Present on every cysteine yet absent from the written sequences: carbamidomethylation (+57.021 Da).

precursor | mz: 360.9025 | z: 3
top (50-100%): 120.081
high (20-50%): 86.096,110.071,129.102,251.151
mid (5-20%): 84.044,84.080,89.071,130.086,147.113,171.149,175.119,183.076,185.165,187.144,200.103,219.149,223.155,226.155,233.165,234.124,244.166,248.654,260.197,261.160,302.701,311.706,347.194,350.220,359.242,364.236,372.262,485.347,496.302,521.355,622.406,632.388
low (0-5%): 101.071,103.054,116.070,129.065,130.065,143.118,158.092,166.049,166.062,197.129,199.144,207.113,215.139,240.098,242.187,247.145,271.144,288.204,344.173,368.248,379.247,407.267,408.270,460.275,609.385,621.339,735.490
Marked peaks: 147.113 is y1 | 244.166 is y2 | 372.262 is y3 | 485.347 is y4 | 622.406 is y5 | 311.706 is y5^2+ | 735.490 is y6 | 368.248 is y6^2+ | 247.145 is b2 | 129.102 is y1-18 | 130.086 is y1-17 | 226.155 is y2-18 | 219.149 is a2 | 171.149 is int. VV-28 | 199.144 is int. VV | 223.155 is int. LH-28 | 242.187 is int. LK | 251.151 is int. LH | 350.220 is int. VLH | 364.236 is int. LHL | 379.247 is int. HLK | 84.080 is immonium K-17 | 86.096 is immonium L/I | 110.071 is immonium H | 120.081 is immonium F
Proposed sequence: FVVLHLKPK
Confidence in the match: 99%
Mass error: +0.1 ppm; Share of listed intensity explained: 65%; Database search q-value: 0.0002; Protein: Phosphatidylserine decarboxylase proenzyme, mitochondrial (TGME49_225550, S8F0R8); Taxon: Toxoplasma gondii

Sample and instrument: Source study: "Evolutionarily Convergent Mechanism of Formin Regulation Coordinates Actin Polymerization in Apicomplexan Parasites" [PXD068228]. Species: Toxoplasma gondii ME49. Conditions of this sample: strain: ME49; extract: in-gel tryptic digest. Proteolytic enzyme: trypsin. The mass spectrometer was Orbitrap Eclipse.